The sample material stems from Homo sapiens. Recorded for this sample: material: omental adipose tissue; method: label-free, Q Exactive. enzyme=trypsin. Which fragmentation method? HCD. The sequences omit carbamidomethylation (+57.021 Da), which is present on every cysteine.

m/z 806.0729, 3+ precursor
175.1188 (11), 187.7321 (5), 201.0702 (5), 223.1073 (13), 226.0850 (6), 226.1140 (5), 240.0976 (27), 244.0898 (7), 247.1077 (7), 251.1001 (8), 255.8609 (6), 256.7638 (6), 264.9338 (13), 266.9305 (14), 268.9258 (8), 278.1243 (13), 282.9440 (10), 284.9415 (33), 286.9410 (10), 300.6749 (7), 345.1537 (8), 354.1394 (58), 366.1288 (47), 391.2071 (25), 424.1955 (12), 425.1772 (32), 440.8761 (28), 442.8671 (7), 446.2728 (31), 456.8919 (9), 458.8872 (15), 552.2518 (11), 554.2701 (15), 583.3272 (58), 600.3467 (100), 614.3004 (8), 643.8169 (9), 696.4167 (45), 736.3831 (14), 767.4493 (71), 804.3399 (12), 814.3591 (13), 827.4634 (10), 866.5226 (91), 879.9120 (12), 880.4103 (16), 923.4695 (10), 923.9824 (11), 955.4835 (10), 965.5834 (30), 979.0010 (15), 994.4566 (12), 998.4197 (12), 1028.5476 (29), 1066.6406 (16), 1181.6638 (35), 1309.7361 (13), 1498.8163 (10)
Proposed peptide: QQNAQGGFSSTQDTVVALHALSR selected as M+1 [fairly confident, 90%]
Modified residues: none; Elemental formula: C101H163N33O36; Monoisotopic mass: 2414.1938 Da; Bond coverage: 11 of 22; Protein: Pregnancy zone protein (PZP, P20742); Protein positions: 1247-1269; Taxon: Homo sapiens; Precursor neutral mass: 2415.197 Da (M+1 peak); Order not fixed by the main ion series: Q1-Q5, G6-T11, A20-S22
Peaks accounted for: 175.1188 y1, 240.0976 b2-NH3, 354.1394 b3-NH3, 424.1955 b4-H2O, 425.1772 b4-NH3, 446.2728 y4, 552.2518 b5-H2O, 583.3272 y5, 696.4167 y6, 767.4493 y7, 814.3591 b8-NH3, 866.5226 y8, 923.4695 y18²⁺, 965.5834 y9, 979.0010 y19-NH3²⁺, 1066.6406 y10, 1181.6638 y11, 1309.7361 y12